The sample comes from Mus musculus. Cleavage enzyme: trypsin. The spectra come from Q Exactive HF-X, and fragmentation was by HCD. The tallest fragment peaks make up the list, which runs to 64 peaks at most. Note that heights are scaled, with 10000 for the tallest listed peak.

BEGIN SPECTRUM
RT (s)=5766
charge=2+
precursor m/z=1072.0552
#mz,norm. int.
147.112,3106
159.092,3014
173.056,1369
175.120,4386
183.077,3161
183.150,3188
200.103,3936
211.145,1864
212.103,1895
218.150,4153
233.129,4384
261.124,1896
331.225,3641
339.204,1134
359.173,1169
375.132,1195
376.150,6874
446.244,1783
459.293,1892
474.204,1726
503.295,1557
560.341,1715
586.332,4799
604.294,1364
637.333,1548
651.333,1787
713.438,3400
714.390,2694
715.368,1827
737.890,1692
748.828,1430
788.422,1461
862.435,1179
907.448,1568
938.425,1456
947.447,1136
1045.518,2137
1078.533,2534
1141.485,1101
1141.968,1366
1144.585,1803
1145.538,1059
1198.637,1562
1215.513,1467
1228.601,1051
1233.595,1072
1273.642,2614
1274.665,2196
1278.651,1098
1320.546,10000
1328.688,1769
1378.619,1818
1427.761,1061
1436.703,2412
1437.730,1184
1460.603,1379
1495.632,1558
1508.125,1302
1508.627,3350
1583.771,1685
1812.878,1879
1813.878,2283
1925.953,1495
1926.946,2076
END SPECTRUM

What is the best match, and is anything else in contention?
IFRELEQEVEYFTGALAK
Match confidence: 99%

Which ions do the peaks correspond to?
218.150,y2
147.112,y1
1273.642,b10
1436.703,b11
1813.878,b15 isotope
1045.518,b8
1926.946,b16 isotope
459.293,y5
1812.878,b15
1144.585,b9
560.341,y6
1583.771,b12
637.333,b10++
1925.953,b16
788.422,b6

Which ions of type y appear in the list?
y1, y2, y5 and y6.

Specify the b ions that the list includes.
b6, b8, b9, b10, b11, b12, b15 and b16.

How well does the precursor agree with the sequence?
The m/z should be 1072.0571 in theory, so the error is -1.8 ppm.